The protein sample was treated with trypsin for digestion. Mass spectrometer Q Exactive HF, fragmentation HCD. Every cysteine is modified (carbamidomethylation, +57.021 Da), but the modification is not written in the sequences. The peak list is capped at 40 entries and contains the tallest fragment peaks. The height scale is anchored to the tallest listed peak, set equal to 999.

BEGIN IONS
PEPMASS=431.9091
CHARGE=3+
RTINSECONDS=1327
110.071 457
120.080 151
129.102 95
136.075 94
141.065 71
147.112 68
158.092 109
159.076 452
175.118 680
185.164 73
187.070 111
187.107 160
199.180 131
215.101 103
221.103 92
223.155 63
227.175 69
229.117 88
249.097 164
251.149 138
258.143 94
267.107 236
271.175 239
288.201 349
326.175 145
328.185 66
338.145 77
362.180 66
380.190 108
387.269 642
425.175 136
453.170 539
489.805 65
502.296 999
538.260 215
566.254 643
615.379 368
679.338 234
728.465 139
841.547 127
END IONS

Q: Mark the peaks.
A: 175.118 y1 +R, 288.201 y2 +I, 387.269 y3 +V, 502.296 y4 +D, 615.379 y5 +I, 728.465 y6 +I, 841.547 y7 +L, 489.805 y8(2+) +H, 187.070 b2 +DA, 453.170 b4 +EH, 566.254 b5 +L, 679.338 b6 +I, 158.092 y1-NH3, 271.175 y2-NH3, 159.076 a2, 425.175 a4, 538.260 a5, 187.107 int DV-CO, 199.180 int LI-CO, 215.101 int DV, 223.155 int HL-CO, 227.175 int LI, 229.117 int ID, 249.097 int EH-H2O, 251.149 int HL, 267.107 int EH, 328.185 int IDV, 338.145 int AEH, 362.180 int EHL-H2O, 380.190 int EHL, 110.071 imm(H)

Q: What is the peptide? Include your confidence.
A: DAEHLIIDVIR
Reliability: 99%

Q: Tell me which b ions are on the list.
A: b2, b4, b5 and b6.

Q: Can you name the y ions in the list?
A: y1, y2, y3, y4, y5, y6, y7 and y8.

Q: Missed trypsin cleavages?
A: No missed sites.